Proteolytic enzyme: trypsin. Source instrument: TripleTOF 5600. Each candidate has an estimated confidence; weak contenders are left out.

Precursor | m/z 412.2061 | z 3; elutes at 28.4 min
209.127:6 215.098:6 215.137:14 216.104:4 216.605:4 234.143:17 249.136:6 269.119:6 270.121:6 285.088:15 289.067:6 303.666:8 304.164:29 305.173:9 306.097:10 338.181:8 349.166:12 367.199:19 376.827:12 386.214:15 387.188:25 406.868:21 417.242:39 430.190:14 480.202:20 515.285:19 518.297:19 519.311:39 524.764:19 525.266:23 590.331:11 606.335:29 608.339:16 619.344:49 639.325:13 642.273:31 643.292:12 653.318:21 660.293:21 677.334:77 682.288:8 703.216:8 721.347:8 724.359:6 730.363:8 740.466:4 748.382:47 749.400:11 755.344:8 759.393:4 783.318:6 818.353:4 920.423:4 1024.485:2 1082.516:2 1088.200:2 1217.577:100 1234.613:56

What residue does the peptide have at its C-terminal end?
Arginine [R].

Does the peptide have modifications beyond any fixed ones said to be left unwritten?
No, none.

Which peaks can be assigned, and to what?
- y2, 304.164
- y3, 417.242
- y3^2, 209.127
- y4, 518.297
- y5, 619.344
- y6, 748.382
- y9^2, 524.764
- b7, 818.353
- y6-18, 730.363
- precursor, 1234.613
- y9^2 iso1, 525.266

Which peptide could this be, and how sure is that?
WDGKETTIER (99%)

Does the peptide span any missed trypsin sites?
1 found, after K4.

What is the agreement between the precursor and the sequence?
That is an error of -2.0 ppm, since the calculated m/z is 412.2069.